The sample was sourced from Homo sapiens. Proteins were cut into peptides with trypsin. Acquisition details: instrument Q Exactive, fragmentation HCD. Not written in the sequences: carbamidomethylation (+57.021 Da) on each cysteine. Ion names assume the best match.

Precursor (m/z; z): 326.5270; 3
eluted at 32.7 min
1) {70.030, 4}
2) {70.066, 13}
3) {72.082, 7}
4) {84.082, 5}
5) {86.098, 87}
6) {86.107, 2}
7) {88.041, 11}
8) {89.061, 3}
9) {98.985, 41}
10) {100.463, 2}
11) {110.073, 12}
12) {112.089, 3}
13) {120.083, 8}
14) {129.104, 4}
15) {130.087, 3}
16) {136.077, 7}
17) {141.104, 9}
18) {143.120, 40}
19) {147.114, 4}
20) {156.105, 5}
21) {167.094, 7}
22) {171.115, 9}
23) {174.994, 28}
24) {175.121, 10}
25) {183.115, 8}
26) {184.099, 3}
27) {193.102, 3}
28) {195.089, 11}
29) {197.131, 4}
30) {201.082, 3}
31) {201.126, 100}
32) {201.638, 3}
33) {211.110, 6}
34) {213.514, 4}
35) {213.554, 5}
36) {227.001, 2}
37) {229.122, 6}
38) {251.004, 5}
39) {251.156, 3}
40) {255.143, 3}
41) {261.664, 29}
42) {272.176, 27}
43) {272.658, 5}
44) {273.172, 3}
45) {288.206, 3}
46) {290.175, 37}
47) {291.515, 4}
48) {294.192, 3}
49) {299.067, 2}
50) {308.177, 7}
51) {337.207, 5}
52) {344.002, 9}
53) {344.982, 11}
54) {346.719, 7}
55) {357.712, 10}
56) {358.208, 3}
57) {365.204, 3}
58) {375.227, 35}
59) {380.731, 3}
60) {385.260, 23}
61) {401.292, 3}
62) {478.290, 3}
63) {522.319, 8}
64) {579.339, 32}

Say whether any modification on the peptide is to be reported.
No, none to report.

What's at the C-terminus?
Arginine, R.

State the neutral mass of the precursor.
The expression (m/z − 1.00728) × 3 evaluates to 976.559 Da.

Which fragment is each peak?
70.07: Imm-P | 86.10: Imm-L/I | 88.04: a1 | 110.07: Imm-H | 112.09: Imm-R-NH3 | 143.12: int(LG-CO) | 167.09: int(GH-CO) | 171.12: int(LG) | 175.12: y1 | 195.09: int(GH) | 201.13: a2 | 211.11: b2-H2O | 229.12: b2 | 255.14: y2-NH3 | 261.66: y4(2+) | 272.18: y2 | 290.18: y5(2+) | 308.18: int(LGH) | 346.72: y6(2+) | 375.23: y7(2+) | 385.26: y3 | 522.32: y4 | 579.34: y5

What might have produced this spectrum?
DLGLGHLPR (very high, 99%)

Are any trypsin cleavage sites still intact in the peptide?
Zero missed sites.

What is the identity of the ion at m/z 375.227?
The peak at m/z 375.227 is the ion y7(2+), which here means the last 7 residues (GLGHLPR), charge 2+.

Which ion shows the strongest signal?
mz=201.126; ion=a2; description=the first 2 residues (DL), charge 1+, minus CO

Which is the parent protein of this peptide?
RRP12-like protein (RRP12, Q5JTH9), residues 407 to 415.